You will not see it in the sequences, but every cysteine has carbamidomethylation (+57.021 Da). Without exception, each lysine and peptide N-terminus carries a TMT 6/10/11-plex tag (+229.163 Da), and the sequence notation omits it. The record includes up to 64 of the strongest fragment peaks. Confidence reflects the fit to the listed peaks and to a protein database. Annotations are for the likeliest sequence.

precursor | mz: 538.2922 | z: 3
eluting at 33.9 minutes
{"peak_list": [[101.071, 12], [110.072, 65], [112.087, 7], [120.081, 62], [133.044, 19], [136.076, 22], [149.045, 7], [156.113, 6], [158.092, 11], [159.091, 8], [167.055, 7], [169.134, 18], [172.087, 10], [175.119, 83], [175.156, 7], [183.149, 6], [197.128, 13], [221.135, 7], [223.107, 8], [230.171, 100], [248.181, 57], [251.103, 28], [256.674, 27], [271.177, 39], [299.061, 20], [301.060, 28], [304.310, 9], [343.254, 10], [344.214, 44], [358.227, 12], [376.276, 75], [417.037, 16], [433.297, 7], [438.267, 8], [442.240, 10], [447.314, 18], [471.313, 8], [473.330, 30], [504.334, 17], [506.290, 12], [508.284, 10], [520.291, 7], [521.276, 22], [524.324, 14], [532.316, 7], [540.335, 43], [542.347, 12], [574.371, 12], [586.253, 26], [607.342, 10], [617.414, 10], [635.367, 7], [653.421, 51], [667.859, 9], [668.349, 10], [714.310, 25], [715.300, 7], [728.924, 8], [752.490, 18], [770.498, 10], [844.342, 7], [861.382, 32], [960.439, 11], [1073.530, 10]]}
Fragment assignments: whole tag at 230.171, y1 at 175.119, H immonium at 110.072, F immonium at 120.081, b4 at 653.421, b1 at 344.214, b3 at 540.335, y6 at 861.382, y4 at 586.253, y5 at 714.310, C(cam) immonium at 133.044, b5 at 752.490, Q immonium at 101.071, y1-NH3 at 158.092, y8 at 1073.530, R-NH3 immonium at 112.087
Interpretation: NPVLVFQCNHR
Match probability: 0.99
Share of listed intensity explained: 46% | Bond coverage: 7 of 10 | Precursor neutral mass: 1611.855 Da

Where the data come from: Organism: Rattus norvegicus. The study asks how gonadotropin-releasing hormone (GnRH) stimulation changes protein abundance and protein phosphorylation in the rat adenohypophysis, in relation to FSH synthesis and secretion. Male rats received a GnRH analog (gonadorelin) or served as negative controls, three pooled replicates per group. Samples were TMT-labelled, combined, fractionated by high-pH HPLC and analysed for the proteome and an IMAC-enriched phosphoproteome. Recorded for this sample: material: adenohypophysis; multiplexed conditions: negative control and GnRH (gonadorelin) treated. Proteins were digested with trypsin. Note that the data were acquired on Q Exactive HF with HCD fragmentation.